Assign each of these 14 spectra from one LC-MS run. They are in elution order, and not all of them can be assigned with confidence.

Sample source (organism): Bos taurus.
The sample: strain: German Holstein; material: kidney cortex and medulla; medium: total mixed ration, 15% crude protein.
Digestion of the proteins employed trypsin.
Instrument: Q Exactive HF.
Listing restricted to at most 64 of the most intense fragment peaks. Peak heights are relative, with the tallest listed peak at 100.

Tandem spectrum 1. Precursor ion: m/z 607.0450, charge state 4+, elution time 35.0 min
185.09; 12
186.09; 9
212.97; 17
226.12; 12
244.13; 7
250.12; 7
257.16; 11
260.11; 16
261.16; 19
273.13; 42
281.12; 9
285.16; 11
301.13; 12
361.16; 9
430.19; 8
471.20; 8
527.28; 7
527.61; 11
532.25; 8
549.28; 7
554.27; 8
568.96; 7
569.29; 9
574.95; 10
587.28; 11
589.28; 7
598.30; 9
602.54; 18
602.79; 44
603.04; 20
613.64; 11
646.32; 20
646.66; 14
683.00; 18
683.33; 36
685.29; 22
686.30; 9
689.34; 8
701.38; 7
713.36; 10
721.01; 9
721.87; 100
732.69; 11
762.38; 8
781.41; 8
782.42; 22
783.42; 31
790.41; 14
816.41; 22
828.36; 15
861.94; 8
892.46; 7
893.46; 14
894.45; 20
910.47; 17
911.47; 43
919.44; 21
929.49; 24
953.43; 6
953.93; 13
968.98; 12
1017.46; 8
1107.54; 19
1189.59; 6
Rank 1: QTMQVDE[Methyl]HPRPQTTMEQLNK
ID confidence: probable
Ions assigned: 226.12 -> int(PQ) | 244.13 -> y(2)-NH3 | 260.11 -> int(MQ) | 261.16 -> y(2) | 281.12 -> int(E[Methyl]H) | 361.16 -> b(3) | 471.20 -> b(4)-H2O | 527.28 -> y(13)^3 | 527.61 -> y(13)^3 isotope | 574.95 -> y(14)^3 | 602.54 -> precursor-H2O^4 | 602.79 -> precursor-NH3^4 | 603.04 -> precursor-NH3^4 isotope | 646.32 -> y(16)^3 | 685.29 -> b(6)-H2O | 713.36 -> y(12)-NH3^2 | 721.87 -> y(12)^2 | 732.69 -> y(18)^3 | 762.38 -> y(6) | 781.41 -> y(13)-H2O^2 | 790.41 -> y(13)^2 | 828.36 -> b(7)-H2O | 861.94 -> y(14)^2 | 919.44 -> y(15)^2 | 953.43 -> b(16)-H2O^2 | 953.93 -> b(16)-NH3^2 | 968.98 -> y(16)^2 | 1017.46 -> b(17)-H2O^2 | 1189.59 -> y(10)

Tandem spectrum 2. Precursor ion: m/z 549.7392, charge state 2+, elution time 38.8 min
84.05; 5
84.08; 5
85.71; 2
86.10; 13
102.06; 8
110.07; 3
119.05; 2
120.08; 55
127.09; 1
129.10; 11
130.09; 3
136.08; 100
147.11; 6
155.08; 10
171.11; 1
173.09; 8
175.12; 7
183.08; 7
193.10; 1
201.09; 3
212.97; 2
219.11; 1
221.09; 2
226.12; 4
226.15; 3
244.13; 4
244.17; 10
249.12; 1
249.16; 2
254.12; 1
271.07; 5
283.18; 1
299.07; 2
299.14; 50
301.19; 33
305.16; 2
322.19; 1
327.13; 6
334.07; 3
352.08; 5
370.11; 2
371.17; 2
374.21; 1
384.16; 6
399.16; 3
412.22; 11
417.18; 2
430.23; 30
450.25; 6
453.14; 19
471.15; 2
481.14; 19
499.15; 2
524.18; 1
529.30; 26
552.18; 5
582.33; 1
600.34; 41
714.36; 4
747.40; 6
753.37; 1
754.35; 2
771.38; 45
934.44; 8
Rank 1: EAC[Trioxidation]FAVEGPK
ID confidence: probable
Ions assigned: 84.05 -> immonium E-H2O | 84.08 -> immonium K-NH3 | 102.06 -> a(1) | 120.08 -> immonium F | 127.09 -> int(GP-CO) | 129.10 -> y(1)-H2O | 130.09 -> y(1)-NH3 | 147.11 -> y(1) | 155.08 -> int(GP) | 171.11 -> int(AV) | 173.09 -> a(2) | 183.08 -> b(2)-H2O | 201.09 -> b(2) | 219.11 -> int(FA) | 226.15 -> y(2)-H2O | 244.17 -> y(2) | 283.18 -> y(3)-H2O | 301.19 -> y(3) | 334.07 -> b(3)-H2O | 352.08 -> b(3) | 370.11 -> int(AC[Trioxidation]F) | 374.21 -> y(7)^2 | 412.22 -> y(4)-H2O | 430.23 -> y(4) | 471.15 -> a(4) | 481.14 -> b(4)-H2O | 499.15 -> b(4) | 529.30 -> y(5) | 552.18 -> b(5)-H2O | 582.33 -> y(6)-H2O | 600.34 -> y(6) | 747.40 -> y(7)

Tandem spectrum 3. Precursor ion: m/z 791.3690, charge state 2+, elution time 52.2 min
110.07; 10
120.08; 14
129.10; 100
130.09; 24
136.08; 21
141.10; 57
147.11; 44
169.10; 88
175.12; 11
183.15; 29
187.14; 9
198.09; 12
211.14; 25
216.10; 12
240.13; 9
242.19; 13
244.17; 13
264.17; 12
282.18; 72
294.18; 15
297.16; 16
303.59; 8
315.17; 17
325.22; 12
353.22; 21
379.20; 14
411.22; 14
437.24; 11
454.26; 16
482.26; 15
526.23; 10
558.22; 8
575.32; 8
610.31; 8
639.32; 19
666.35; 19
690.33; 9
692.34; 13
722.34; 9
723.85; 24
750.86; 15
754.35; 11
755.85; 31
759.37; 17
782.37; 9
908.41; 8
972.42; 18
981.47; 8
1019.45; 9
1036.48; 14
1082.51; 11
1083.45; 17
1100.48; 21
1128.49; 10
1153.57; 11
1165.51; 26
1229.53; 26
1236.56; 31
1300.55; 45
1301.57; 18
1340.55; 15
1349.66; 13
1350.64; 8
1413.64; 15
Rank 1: APLAEQW[Dioxidation]DLM[Oxidation]TMK
ID confidence: probable
Ions assigned: 129.10 -> y(1)-H2O | 130.09 -> y(1)-NH3 | 141.10 -> a(2) | 147.11 -> y(1) | 169.10 -> b(2) | 183.15 -> int(PL-CO) | 211.14 -> int(PL) | 264.17 -> b(3)-H2O | 282.18 -> b(3) | 325.22 -> a(4) | 353.22 -> b(4) | 379.20 -> y(3) | 411.22 -> int(PLAE) | 454.26 -> a(5) | 482.26 -> b(5) | 526.23 -> y(4) | 575.32 -> y(5)-CH4SO | 610.31 -> b(6) | 639.32 -> y(5) | 723.85 -> y(12)-CH4SO^2 | 754.35 -> y(6) | 755.85 -> y(12)^2 | 759.37 -> precursor-CH4SO^2 | 782.37 -> precursor-H2O^2 | 908.41 -> y(7)-CH4SO | 972.42 -> y(7) | 1036.48 -> y(8)-CH4SO | 1083.45 -> y(8)-NH3 | 1100.48 -> y(8) | 1229.53 -> y(9) | 1236.56 -> y(10)-CH4SO | 1300.55 -> y(10) | 1413.64 -> y(11)

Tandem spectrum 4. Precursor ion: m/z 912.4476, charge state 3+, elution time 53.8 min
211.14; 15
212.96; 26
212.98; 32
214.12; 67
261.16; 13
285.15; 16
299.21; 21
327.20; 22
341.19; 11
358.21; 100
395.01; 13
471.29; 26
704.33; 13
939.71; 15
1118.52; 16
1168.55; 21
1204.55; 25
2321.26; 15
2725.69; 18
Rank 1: AAALATGC[Propionamide]TVEIN[Deamidated]GGAHDYYNVLPNK via the M+1 peak
ID confidence: uncertain
Other contenders: AAALATGC[Propionamide]TVEINGGAHDYYNVLPNK via the M+2 peak, outside chance; AAALATGC[Propionamide]TVEINGGAHDYYN[Deamidated]VLPNK via the M+1 peak, outside chance
The extra dalton could be deamidation or an isotope peak.
Ions assigned for the first candidate: 211.14 -> int(LP) | 214.12 -> b(3) | 261.16 -> y(2) | 299.21 -> a(4) | 327.20 -> b(4) | 358.21 -> y(3) | 471.29 -> y(4) | 1118.52 -> y(20)^2

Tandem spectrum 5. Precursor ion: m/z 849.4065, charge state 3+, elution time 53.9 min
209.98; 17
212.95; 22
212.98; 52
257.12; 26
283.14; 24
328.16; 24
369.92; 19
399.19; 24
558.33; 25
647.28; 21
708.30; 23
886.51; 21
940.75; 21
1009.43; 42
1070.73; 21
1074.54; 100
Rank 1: GAQAAPIQHSFLTDVSDVQEM[Oxidation]ER via the M+1 peak
ID confidence: uncertain
Ions assigned: 257.12 -> b(3) | 328.16 -> b(4) | 708.30 -> y(5) | 1009.43 -> y(8)

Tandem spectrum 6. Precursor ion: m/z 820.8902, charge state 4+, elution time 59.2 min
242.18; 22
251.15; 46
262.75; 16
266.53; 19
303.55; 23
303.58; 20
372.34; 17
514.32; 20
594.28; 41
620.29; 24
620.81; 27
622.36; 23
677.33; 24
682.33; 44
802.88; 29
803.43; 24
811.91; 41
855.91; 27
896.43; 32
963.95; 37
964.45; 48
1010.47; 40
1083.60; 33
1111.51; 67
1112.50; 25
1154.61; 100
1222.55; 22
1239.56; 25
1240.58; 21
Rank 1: HIDIDPNNAHILDGNATDLQAEC[Propionamide]DAFEKK via the M+2 peak
ID confidence: probable
Ions assigned: 251.15 -> b(2) | 594.28 -> b(5) | 620.29 -> y(10)^2 | 620.81 -> b(11)^2 | 622.36 -> y(5) | 855.91 -> b(16)^2 | 963.95 -> b(18)^2 | 964.45 -> b(18)^2 isotope | 1111.51 -> y(9) | 1222.55 -> y(10)-NH3 | 1239.56 -> y(10)

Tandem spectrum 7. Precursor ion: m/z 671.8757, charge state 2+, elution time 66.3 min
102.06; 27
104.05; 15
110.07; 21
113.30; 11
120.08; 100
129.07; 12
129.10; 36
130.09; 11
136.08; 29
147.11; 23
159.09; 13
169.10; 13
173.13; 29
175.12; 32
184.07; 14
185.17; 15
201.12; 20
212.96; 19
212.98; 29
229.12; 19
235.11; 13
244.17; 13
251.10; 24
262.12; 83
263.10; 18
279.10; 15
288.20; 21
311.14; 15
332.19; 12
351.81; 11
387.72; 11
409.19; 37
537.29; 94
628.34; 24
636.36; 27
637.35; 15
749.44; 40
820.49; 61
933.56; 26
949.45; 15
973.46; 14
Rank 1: FNFLALVPHQR via the M+1 peak
ID confidence: secure
Ions assigned: 110.07 -> immonium H | 120.08 -> immonium F | 175.12 -> y(1) | 262.12 -> b(2) | 332.19 -> int(FLA) | 409.19 -> b(3) | 537.29 -> y(4) | 636.36 -> y(5) | 749.44 -> y(6) | 820.49 -> y(7) | 933.56 -> y(8)

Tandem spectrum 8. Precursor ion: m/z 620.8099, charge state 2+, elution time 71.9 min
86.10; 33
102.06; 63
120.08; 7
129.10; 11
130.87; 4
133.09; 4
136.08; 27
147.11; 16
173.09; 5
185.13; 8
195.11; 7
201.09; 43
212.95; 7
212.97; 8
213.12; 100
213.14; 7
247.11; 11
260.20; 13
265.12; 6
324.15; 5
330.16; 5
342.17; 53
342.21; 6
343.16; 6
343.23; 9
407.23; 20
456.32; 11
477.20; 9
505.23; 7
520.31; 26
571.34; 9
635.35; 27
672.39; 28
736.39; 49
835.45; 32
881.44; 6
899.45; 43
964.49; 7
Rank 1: [Formyl]-LAEYTDLM[Oxidation]LK
ID confidence: probable
Ions assigned: 86.10 -> immonium L/I | 102.06 -> immonium E | 129.10 -> y(1)-H2O | 136.08 -> immonium Y | 147.11 -> y(1) | 173.09 -> int(AE-CO) | 185.13 -> a(2) | 195.11 -> b(2)-H2O | 201.09 -> int(AE) | 213.12 -> b(2) | 247.11 -> int(YT-H2O) | 260.20 -> y(2) | 265.12 -> int(YT) | 324.15 -> b(3)-H2O | 330.16 -> int(TDL) | 342.17 -> b(3) | 343.23 -> y(3)-CH4SO | 407.23 -> y(3) | 456.32 -> y(4)-CH4SO | 505.23 -> b(4) | 520.31 -> y(4) | 635.35 -> y(5) | 672.39 -> y(6)-CH4SO | 736.39 -> y(6) | 835.45 -> y(7)-CH4SO | 881.44 -> y(7)-H2O | 899.45 -> y(7)

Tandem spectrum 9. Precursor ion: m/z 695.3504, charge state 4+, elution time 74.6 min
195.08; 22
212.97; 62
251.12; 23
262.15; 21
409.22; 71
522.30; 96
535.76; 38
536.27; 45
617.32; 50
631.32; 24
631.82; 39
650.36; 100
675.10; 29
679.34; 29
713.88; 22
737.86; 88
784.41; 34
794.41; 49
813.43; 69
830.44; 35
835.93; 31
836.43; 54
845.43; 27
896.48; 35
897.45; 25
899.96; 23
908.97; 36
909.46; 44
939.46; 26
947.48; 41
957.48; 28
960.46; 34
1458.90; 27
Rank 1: GLDHLLDENRVPDLTQM[Oxidation]YQLFSR via the M+2 peak
ID confidence: probable
Ions assigned: 262.15 -> y(2) | 409.22 -> y(3) | 522.30 -> y(4) | 535.76 -> y(8)-H2O^2 | 536.27 -> b(5) | 631.82 -> b(11)^2 | 650.36 -> y(5) | 737.86 -> b(13)^2 | 794.41 -> b(14)^2 | 813.43 -> y(6) | 835.93 -> b(15)-H2O^2 | 836.43 -> b(15)-NH3^2 | 899.96 -> b(16)-H2O^2 | 908.97 -> b(16)^2 | 909.46 -> b(16)^2 isotope | 960.46 -> y(7)

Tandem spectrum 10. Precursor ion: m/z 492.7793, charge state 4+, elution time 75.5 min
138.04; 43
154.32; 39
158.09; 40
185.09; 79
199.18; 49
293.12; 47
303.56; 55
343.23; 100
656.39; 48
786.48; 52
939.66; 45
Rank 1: unidentified

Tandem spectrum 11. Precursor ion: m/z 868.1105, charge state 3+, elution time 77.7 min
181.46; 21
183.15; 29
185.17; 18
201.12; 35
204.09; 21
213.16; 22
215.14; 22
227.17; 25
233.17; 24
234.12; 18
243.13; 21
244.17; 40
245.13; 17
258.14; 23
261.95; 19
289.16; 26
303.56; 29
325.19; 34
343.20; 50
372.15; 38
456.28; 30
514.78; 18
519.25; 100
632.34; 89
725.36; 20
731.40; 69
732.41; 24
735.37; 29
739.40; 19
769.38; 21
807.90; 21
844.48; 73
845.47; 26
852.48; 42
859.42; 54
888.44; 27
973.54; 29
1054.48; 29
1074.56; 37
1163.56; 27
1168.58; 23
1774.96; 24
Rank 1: LTQLPEAVGDC[Propionamide]ESLTELVLTENR via the M+1 peak
ID confidence: secure
Ions assigned: 201.12 -> int(SL) | 213.16 -> int(LV) | 215.14 -> b(2) | 243.13 -> int(EL) | 289.16 -> y(2) | 325.19 -> b(3)-H2O | 343.20 -> b(3) | 456.28 -> b(4) | 519.25 -> y(4) | 632.34 -> y(5) | 731.40 -> y(6) | 844.48 -> y(7) | 852.48 -> b(8) | 973.54 -> y(8) | 1074.56 -> y(9)

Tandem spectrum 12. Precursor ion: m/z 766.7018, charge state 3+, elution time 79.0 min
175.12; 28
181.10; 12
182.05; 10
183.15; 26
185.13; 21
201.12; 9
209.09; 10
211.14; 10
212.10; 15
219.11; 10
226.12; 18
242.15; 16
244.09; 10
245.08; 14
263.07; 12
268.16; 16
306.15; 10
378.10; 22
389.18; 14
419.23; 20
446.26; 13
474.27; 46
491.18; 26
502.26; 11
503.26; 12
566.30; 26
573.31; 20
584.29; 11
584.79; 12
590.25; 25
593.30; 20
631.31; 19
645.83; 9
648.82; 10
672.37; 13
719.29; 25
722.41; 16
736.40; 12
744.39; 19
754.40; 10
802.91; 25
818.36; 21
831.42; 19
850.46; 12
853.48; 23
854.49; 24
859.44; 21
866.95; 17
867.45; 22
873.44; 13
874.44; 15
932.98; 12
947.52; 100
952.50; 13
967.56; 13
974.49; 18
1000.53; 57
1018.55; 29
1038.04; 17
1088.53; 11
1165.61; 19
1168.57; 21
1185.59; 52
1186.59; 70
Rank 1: DM[Oxidation]DLVEVN[Deamidated]EAFAPQYLAVEK
ID confidence: uncertain
Other contenders: DM[Oxidation]DLVEVNEAFAPQYLAVEK via the M+1 peak, uncertain
The extra dalton could be deamidation or an isotope peak.
Ions assigned for the first candidate: 263.07 -> b(2) | 378.10 -> b(3) | 389.18 -> int(PQY) | 446.26 -> y(4) | 474.27 -> y(8)^2 | 491.18 -> b(4) | 502.26 -> int(PQYL) | 573.31 -> int(PQYLA) | 590.25 -> b(5) | 672.37 -> int(PQYLAV) | 719.29 -> b(6) | 722.41 -> y(6) | 818.36 -> b(7) | 850.46 -> y(7) | 947.52 -> y(8) | 952.50 -> y(17)-NH3^2 | 1000.53 -> y(9)-H2O | 1018.55 -> y(9) | 1165.61 -> y(10)

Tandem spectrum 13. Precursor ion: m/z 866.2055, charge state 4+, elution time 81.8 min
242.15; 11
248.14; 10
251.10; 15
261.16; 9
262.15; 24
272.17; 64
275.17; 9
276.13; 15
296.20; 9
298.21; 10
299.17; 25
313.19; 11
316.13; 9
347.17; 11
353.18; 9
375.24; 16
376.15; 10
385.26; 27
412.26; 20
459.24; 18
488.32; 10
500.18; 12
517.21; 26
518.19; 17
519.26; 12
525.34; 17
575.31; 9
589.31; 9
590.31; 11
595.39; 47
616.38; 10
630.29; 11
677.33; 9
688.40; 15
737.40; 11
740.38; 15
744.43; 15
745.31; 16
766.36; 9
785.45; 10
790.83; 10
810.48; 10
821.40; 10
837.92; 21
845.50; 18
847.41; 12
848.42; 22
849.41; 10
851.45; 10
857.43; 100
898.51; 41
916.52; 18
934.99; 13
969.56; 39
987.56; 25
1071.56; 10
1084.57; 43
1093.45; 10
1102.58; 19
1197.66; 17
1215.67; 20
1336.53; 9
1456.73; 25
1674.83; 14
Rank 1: VQALIYPVLQALDFNTPSYQQNM[Oxidation]NTPILPR via the M+1 peak
ID confidence: probable
Ions assigned: 272.17 -> y(2) | 299.17 -> b(3) | 313.19 -> int(QAL) | 385.26 -> y(3) | 412.26 -> b(4) | 525.34 -> b(5) | 595.39 -> y(5) | 688.40 -> b(6) | 785.45 -> b(7) | 810.48 -> y(7) | 837.92 -> y(14)^2 | 1071.56 -> y(9) | 1674.83 -> y(14)

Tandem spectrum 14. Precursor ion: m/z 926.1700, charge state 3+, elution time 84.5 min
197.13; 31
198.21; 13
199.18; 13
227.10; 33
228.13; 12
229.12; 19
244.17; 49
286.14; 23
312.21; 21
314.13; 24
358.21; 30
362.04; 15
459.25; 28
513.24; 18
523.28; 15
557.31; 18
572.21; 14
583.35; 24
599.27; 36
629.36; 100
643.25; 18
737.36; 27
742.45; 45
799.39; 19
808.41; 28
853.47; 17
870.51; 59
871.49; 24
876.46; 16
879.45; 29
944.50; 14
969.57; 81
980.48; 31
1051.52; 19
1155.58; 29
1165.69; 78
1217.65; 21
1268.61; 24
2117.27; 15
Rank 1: GIDPESPLFQAILDNPVVQLGLTNPK via the M+1 peak
ID confidence: probable
Ions assigned: 197.13 -> int(PV) | 227.10 -> int(PE) | 228.13 -> int(VQ) | 229.12 -> int(ID) | 244.17 -> y(2) | 286.14 -> b(3) | 314.13 -> int(PES) | 358.21 -> y(3) | 459.25 -> y(4) | 557.31 -> int(PLFQA) | 583.35 -> y(11)^2 | 599.27 -> b(6) | 629.36 -> y(6) | 742.45 -> y(7) | 853.47 -> y(8)-NH3 | 870.51 -> y(8) | 969.57 -> y(9) | 1155.58 -> b(11) | 1165.69 -> y(11)